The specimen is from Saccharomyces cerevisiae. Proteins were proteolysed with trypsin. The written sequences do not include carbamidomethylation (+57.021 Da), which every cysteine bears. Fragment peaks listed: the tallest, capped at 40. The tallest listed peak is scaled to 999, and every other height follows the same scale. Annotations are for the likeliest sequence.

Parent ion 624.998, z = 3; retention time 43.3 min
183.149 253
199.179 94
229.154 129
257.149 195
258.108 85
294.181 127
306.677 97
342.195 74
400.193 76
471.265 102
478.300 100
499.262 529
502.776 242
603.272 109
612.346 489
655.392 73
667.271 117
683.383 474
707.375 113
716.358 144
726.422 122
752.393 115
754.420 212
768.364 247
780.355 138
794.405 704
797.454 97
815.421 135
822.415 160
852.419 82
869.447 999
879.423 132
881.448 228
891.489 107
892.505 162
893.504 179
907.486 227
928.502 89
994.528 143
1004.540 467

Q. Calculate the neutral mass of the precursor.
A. Result 1871.972 Da; calc: (m/z − 1.00728) × 3.

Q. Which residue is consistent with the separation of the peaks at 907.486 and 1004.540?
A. It works out to 97.054, which fits proline (P) (residue mass 97.053).

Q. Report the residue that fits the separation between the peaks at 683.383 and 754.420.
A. The observed gap, 71.037, agrees with the residue mass of alanine (A), 71.037.

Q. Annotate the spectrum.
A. [(294.181, "y_2"), (478.300, "y_4"), (707.375, "y_6"), (794.405, "y_7"), (907.486, "y_8"), (1004.540, "y_9"), (502.776, "y_9²⁺"), (400.193, "b_3"), (499.262, "b_4"), (612.346, "b_5"), (306.677, "b_5²⁺"), (683.383, "b_6"), (342.195, "b_6²⁺"), (754.420, "b_7"), (869.447, "b_8"), (852.419, "b_8-NH3"), (471.265, "a_4"), (655.392, "a_6"), (726.422, "a_7"), (258.108, "int AAD")]

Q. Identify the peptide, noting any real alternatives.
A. RENVLAADPLSNDALFK
Confidence: very strong, 99%